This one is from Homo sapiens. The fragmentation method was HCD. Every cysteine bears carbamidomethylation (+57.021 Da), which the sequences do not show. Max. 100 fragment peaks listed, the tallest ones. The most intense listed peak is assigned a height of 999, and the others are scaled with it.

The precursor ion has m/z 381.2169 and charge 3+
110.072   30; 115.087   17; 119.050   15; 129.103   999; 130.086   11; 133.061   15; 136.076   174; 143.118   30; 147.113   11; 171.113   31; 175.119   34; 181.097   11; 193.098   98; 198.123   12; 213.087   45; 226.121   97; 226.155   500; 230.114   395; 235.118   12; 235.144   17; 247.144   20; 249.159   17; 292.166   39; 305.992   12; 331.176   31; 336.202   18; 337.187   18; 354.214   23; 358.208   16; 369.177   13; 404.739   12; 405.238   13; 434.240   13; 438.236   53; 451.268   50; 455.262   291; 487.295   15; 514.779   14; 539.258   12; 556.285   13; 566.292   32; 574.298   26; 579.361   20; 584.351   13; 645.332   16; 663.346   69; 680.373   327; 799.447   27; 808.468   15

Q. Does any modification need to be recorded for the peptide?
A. The answer is no.

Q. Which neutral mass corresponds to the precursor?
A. By the relation M = (m/z − 1.00728) × 3, M is 1140.629 Da.

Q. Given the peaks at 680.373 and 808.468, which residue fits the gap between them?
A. The match is lysine (K): gap 128.095, residue mass 128.095.

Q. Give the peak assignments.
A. 133.061 y1, 230.114 y2, 358.208 y3, 455.262 y4, 292.166 y5^2, 680.373 y6, 808.468 y7, 404.739 y7^2, 514.779 y9^2, 171.113 b2, 213.087 y2-NH3, 438.236 y4-NH3, 566.292 y5-NH3, 663.346 y6-NH3, 143.118 a2, 198.123 internal PQ-CO, 226.121 internal PQ, 226.155 internal KP, 354.214 internal KPQ, 451.268 internal KPQP, 136.076 imm. Y

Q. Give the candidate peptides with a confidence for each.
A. IGYKPQPKPN (0.99)

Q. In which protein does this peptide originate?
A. Anaphase-promoting complex subunit CDC26 (CDC26, Q8NHZ8), residues 65 to 74.